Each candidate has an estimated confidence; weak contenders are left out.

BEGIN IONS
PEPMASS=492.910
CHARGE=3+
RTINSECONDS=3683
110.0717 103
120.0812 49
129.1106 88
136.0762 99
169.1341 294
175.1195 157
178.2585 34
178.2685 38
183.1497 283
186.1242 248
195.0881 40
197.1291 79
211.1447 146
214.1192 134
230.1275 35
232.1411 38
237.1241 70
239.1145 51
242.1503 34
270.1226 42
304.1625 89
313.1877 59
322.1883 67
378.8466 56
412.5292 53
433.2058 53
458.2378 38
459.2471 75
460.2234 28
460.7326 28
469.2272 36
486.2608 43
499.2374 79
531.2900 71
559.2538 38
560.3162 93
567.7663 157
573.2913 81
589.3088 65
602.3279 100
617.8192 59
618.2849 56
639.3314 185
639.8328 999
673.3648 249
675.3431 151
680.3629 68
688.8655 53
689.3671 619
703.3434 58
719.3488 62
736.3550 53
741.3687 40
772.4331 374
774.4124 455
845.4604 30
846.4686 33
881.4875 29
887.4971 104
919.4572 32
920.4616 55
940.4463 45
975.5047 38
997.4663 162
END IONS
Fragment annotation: 997.4663 y8; 567.7663 y9++; 175.1195 y1; 110.0717 imm H; 136.0762 imm Y; 573.2913 y4; 499.2374 y8++; 459.2471 y3; 322.1883 y2; 703.3434 y12++; 618.2849 y10++; 412.5292 y10+++; 736.3550 y5; 120.0812 imm F; 940.4463 y7; 741.3687 b8; 559.2538 y9-NH3++; 230.1275 y3++; 242.1503 b3
Likeliest peptide: AGLTHGGFYNHFR
Reliability: confident
Alternatives: none
Molecular formula: C68H93N21O17
Calculated mass: 1475.7058 Da
Matched intensity: 20%
Cleavages seen: 10 of 12
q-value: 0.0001
Observed mass: 1475.708 Da
Order taken from the database: G2-L3, G7-F8

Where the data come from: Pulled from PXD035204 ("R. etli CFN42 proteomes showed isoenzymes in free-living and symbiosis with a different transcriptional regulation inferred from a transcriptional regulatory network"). Taxonomy: Rhizobium etli CFN 42. The sample: strain: CFN42; material: free-living cells; setting: free-living culture; time: 6 h growth; medium: minimal medium with ammonium chloride and succinate. Cleavage enzyme: trypsin. The instrument was LTQ, and the fragmentation method was HCD.